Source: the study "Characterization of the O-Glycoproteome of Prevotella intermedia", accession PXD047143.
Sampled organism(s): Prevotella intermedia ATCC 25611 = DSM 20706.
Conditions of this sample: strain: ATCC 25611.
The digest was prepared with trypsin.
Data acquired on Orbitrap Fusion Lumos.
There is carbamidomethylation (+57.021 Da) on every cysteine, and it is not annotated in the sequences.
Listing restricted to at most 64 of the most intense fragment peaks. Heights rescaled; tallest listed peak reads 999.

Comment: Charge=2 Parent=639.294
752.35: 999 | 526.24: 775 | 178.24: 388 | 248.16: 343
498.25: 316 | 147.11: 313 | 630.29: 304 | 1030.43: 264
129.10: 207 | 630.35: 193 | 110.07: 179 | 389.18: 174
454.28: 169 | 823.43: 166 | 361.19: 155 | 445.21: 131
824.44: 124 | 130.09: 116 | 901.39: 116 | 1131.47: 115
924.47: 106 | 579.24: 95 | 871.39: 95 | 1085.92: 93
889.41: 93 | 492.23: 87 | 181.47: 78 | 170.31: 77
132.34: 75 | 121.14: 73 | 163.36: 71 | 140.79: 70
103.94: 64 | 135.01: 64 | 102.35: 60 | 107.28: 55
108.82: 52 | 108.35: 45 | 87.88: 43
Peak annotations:
| m/z | ion |
|---|---|
| 147.11 | y1 |
| 248.16 | y2 |
| 492.23 | y4 |
| 752.35 | y6 |
| 889.41 | y7 |
| 445.21 | y7++ |
| 389.18 | b3 |
| 526.24 | b4 |
| 901.39 | b7 |
| 1030.43 | b8 |
| 1131.47 | b9 |
| 129.10 | y1-H2O |
| 130.09 | y1-NH3 |
| 871.39 | y7-H2O |
| 361.19 | a3 |
| 498.25 | a4 |
| 630.29 | p-H2O++ |
| 110.07 | H immonium |
Proposed sequence: KD(-h2o)YHPYDETK [more likely than not]
Measured neutral mass: 1276.573 Da